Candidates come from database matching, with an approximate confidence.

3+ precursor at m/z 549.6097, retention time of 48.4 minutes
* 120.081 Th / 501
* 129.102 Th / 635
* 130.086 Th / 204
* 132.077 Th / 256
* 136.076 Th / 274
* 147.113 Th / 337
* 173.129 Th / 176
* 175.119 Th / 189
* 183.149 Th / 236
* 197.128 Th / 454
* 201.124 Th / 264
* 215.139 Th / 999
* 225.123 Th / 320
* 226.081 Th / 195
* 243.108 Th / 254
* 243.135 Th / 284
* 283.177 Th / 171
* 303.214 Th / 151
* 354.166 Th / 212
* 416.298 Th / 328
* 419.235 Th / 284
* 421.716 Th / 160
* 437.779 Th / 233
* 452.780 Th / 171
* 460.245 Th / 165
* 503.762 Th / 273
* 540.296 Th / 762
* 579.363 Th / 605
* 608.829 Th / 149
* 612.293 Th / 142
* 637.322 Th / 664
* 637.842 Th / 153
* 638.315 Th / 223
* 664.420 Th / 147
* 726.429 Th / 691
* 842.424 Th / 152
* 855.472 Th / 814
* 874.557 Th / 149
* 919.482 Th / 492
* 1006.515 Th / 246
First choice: NQMGPISPGKPMFSR, probable
Precursor mass error: +0.2 ppm
Share of listed intensity explained: 20%
Cleavages seen: 5 of 14
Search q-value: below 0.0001
Protein: Constitutive coactivator of PPAR-gamma-like protein 2 (Fam120c, Q8C3F2)
Protein positions: 430-444
Organism: Mus musculus
Stretches of unproven order: N1-Q2, M3-G4, P5-I6, P8-S14
Annotated peaks:
175.119,y1
919.482,y8
460.245,y8^2
1006.515,y9
503.762,y9^2
608.829,y11^2
243.108,b2
226.081,b2-17
283.177,internal PGK
120.081,immonium F

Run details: Sample origin: Mus musculus. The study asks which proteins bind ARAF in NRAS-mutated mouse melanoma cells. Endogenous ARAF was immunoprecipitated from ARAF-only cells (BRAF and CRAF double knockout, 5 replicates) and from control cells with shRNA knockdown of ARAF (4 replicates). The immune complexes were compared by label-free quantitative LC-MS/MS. Sample details: strain: NRAS-mutated mouse melanoma cells; material: cultured melanoma cells; medium: HAM F-12 with 10% fetal bovine serum; extract: anti-ARAF immunoprecipitation, on-bead tryptic digest. Digestion was done with trypsin. Measured on Q Exactive HF-X (HCD).